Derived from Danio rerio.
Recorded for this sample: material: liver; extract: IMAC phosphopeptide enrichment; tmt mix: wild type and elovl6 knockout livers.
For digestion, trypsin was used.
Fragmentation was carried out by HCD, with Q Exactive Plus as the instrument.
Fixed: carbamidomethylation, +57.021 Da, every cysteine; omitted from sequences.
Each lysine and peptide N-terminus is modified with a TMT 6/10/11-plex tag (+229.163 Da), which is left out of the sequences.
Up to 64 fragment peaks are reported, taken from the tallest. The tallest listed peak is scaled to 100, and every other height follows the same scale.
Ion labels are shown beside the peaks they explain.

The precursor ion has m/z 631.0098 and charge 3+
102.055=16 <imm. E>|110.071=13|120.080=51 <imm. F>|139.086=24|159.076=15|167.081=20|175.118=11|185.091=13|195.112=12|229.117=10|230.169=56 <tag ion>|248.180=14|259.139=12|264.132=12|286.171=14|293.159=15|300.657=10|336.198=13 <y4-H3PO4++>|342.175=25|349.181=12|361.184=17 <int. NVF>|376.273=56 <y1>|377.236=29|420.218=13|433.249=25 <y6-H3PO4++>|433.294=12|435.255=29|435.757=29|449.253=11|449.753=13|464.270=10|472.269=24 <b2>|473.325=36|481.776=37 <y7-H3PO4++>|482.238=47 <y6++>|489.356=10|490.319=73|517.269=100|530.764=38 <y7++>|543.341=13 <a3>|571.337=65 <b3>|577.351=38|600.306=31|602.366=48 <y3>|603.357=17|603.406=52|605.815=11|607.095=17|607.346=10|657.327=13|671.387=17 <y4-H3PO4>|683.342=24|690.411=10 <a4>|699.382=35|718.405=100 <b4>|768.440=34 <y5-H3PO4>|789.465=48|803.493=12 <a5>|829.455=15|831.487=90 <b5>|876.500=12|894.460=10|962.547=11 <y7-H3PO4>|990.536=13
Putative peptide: QNVFLPPPS(+79.97)PEK
Conf.: 99%
Next best: none found
Mods: phosphorylation on S9
Theoretical neutral mass: 1890.0058 Da
Mass error: +0.9 ppm
Matched intensity: 45%
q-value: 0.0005
Protein's organism: Danio rerio
Residues whose order the peaks leave open: Q1-N2, P7-S9, P10-E11